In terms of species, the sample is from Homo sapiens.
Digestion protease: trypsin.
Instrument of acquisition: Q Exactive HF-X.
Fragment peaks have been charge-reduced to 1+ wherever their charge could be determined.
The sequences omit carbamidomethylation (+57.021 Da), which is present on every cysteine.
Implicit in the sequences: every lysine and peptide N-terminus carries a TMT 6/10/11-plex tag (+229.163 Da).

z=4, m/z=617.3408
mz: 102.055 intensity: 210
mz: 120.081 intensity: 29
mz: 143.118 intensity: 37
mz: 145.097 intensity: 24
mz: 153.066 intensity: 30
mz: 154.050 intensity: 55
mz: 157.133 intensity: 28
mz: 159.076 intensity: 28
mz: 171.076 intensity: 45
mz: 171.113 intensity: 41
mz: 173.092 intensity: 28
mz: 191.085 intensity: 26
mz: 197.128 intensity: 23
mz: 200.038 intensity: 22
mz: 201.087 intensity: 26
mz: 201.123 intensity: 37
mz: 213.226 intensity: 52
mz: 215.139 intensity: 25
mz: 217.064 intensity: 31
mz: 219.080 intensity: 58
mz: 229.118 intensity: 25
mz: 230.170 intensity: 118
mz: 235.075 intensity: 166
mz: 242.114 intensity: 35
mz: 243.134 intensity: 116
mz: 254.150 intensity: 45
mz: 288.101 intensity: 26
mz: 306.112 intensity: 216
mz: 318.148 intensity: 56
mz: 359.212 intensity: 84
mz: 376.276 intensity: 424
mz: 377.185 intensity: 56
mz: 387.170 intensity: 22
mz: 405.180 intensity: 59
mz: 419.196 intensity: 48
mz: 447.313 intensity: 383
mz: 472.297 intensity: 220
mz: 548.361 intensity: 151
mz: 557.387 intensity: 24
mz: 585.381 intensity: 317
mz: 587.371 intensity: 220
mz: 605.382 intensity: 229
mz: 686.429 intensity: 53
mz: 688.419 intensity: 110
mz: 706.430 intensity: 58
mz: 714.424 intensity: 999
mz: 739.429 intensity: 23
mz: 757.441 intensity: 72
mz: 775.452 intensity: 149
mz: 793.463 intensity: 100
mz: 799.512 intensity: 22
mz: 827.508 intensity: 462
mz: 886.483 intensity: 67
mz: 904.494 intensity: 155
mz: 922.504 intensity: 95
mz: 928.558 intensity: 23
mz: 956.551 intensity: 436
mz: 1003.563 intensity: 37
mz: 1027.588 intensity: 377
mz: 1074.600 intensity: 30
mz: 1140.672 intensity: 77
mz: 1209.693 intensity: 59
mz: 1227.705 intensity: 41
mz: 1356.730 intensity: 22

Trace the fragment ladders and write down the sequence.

Neutral mass 2465.334 Da (precursor m/z 617.3408, 4+).

y ions: C-terminus first, starting mass water plus a proton (19.018):
y1 376.276: +357.258 = K(+229.16)
y2 447.313: +71.037 = A
y3 548.361: +101.048 = T
y4 605.382: +57.021 = G
y5 706.430: +101.048 = T
y6 793.463: +87.033 = S
y7 922.504: +129.041 = E
Delta mass, final y ion to intact peptide (MH+): 1543.84 = a gap of unknown composition

From the N-terminus, the b series, with one proton (1.007) as its origin:
b1 359.212: +358.205 = E with the terminal +229.16
b2 472.297: +113.085 = L/I
b3 585.381: +113.084 = L/I
b4 714.424: +129.043 = E
b5 827.508: +113.084 = L/I
b6 956.551: +129.043 = E
b7 1027.588: +71.037 = A
b8 1140.672: +113.084 = L/I
b9 1227.705: +87.033 = S

The complement of y 922.504 lies 317.14 from b 1227.705: a gap that may be M + W (this step gives no order)

What the steps support is ELLELEALS[317.14 Da]ESTGTAK; they leave the rest open. Mass does not tell L from I, so L stands for either.

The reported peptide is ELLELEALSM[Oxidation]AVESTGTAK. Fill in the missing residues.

317.14: M[Oxidation]AV, 317.141 by calculation
Calculated mass 2465.334 Da; observed 2465.334 Da.

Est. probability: 0.99
Identified fragments: 102.055 imm E | 143.118 int. AV-CO | 145.097 int. TA-CO | 159.076 int. TG | 171.113 int. AV | 173.092 int. TA | 191.085 int. M[Oxidation]A-CO | 201.087 int. EA | 201.123 int. LS | 215.139 int. LE-CO | 217.064 int. SM[Oxidation]-H2O | 219.080 int. M[Oxidation]A | 229.118 int. VE | 230.170 cleaved tag | 235.075 int. SM[Oxidation] | 243.134 int. LE | 288.101 int. SM[Oxidation]A-H2O | 306.112 int. SM[Oxidation]A | 318.148 int. M[Oxidation]AV | 359.212 b1 | 376.276 y1 | 405.180 int. SM[Oxidation]AV | 419.196 int. ALSM[Oxidation] | 447.313 y2 | 472.297 b2 | 548.361 y3 | 557.387 a3 | 585.381 b3 | 587.371 y4-H2O | 605.382 y4 | 686.429 a4 | 688.419 y5-H2O | 706.430 y5 | 714.424 b4 | 775.452 y6-H2O | 793.463 y6 | 799.512 a5 | 827.508 b5 | 904.494 y7-H2O | 922.504 y7 | 928.558 a6 | 956.551 b6 | 1003.563 y8-H2O | 1027.588 b7 | 1074.600 y9-H2O | 1140.672 b8 | 1209.693 b9-H2O | 1227.705 b9 | 1356.730 b10-H2O